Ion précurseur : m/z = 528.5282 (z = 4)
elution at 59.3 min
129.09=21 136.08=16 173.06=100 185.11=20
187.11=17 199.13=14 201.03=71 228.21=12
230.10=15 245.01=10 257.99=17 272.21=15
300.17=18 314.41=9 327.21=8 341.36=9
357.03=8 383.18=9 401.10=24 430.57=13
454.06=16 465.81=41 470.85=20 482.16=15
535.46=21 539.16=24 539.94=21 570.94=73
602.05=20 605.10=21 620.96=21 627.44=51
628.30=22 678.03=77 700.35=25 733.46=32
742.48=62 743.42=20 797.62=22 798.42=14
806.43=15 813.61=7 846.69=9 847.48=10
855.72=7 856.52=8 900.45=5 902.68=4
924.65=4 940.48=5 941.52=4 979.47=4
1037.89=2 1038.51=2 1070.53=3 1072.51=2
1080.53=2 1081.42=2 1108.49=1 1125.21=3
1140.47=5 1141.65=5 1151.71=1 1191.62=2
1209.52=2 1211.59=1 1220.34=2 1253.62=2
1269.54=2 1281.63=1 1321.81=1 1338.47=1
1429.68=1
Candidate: TVAEVQETLAEMIRQHQK
Posterior probability: 99%
Alternatives: -
Precursor mass error: -0.2 ppm
Matched intensity: 55%
Cleavages seen: 10 of 17
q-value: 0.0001
Source protein: Gem-associated protein 5 (Gemin5, Q8BX17)
Location: 1363-1380
Species: Mus musculus
Order not fixed by the main ion series: T1-V2, M12-K18
Peak annotations:
129.09: y1-H2O
173.06: a2
201.03: b2
257.99: y2-NH3
272.21: b3
383.18: b4-H2O
401.10: b4
470.85: y7^2
482.16: b5-H2O
535.46: y8^2
570.94: y9^2
627.44: y10^2
678.03: y11^2
733.46: y12-H2O^2
742.48: y12^2
806.43: y13^2
855.72: y14^2
940.48: y7
1140.47: y9
1253.62: y10

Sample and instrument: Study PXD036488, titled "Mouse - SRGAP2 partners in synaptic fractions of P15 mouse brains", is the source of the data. The origin of the sample is Mus musculus. Sample details: strain: Swiss; material: brain synaptic membrane fraction; time: postnatal day 15; extract: co-immunoprecipitation, on-bead tryptic digest. enzyme=trypsin. Fragmentation by HCD; spectra measured on Orbitrap Fusion. Fragments were measured at unit resolution, so match them within 0.5 m/z.